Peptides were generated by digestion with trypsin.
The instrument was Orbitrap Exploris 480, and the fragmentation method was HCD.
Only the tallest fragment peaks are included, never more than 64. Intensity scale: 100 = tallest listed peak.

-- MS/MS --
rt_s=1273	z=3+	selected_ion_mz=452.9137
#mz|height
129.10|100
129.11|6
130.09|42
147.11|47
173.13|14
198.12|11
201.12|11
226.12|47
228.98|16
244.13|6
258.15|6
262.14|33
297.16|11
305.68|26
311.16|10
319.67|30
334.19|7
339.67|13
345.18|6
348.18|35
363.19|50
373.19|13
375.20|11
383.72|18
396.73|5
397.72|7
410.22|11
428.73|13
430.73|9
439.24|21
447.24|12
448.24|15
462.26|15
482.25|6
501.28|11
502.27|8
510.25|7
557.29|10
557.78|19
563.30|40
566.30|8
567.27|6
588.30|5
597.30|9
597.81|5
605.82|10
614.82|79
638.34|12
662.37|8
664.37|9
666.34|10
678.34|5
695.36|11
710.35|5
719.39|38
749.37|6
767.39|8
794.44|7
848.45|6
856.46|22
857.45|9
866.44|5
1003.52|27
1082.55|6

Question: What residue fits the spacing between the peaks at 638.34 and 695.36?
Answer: A residue mass of 57.02, that of glycine (G), matches the observed gap of 57.02.

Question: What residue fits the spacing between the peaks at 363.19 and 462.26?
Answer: The gap equals 99.07 and corresponds to valine (V), which has a residue mass of 99.07.

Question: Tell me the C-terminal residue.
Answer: Lysine, symbol K.

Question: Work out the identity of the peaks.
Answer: 129.10 y1-H2O+, 130.09 y1-NH3+, 147.11 y1+, 173.13 int(VT-CO), 198.12 int(PQ-CO), 201.12 int(VT), 226.12 int(PQ), 244.13 y2-H2O+, 258.15 int(GVT), 262.14 y2+, 311.16 b5-NH3++, 319.67 b5++, 339.67 b6-NH3++, 345.18 y3-H2O+, 348.18 b6++, 363.19 y3+, 373.19 int(PQF), 397.72 b7++, 410.22 y11+++, 428.73 y8++, 439.24 b8-H2O++, 447.24 prec-NH3+++, 448.24 b8++, 462.26 y4+, 501.28 b4+, 510.25 int(PQFH), 557.29 y10-H2O++, 557.78 y10-NH3++, 563.30 y5+, 566.30 y10++, 567.27 int(PQFHG), 597.30 b11-NH3++, 605.82 b11++, 614.82 y11++, 638.34 b5+, 662.37 y6+, 666.34 int(PQFHGV), 678.34 b6-NH3+, 695.36 b6+, 719.39 y7+, 794.44 b7+, 856.46 y8+, 1003.52 y9+

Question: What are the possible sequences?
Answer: KPQFHGVTVTDK
Posterior probability: 0.99